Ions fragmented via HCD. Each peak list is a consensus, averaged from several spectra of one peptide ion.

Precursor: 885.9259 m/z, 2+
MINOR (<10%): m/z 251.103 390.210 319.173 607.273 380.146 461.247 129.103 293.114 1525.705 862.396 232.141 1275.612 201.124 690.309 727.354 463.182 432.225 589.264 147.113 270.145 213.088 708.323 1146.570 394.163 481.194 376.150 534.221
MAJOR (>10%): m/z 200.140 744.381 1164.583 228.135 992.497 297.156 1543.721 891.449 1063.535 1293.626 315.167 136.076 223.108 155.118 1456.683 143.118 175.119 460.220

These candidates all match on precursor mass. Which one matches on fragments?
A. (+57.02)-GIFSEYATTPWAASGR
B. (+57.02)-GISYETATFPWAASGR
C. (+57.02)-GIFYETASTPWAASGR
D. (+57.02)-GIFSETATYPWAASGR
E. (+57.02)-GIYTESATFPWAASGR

B: (+57.02)-GISYETATFPWAASGR. The matched b and y ions number 8 for A, 17 for B, 8 for C, 8 for D and 12 for E.

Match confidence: very strong, 99%
Identified fragments: 136.076 Y immonium; 175.119 y1; 200.140 a2; 201.124 int(IS); 223.108 int(SY-CO); 228.135 b2; 232.141 y2; 251.103 int(SY); 293.114 int(YE); 297.156 b3-H2O; 315.167 b3; 319.173 y3; 376.150 int(YET-H2O); 380.146 int(SYE); 390.210 y4; 394.163 int(YET); 460.220 b4-H2O; 461.247 y5; 481.194 int(SYET); 589.264 b5-H2O; 607.273 b5; 690.309 b6-H2O; 708.323 b6; 727.354 y7-NH3; 744.381 y7; 862.396 b8-H2O; 891.449 y8; 992.497 y9; 1063.535 y10; 1146.570 y11-H2O; 1164.583 y11; 1275.612 y12-H2O; 1293.626 y12; 1456.683 y13; 1525.705 y14-H2O; 1543.721 y14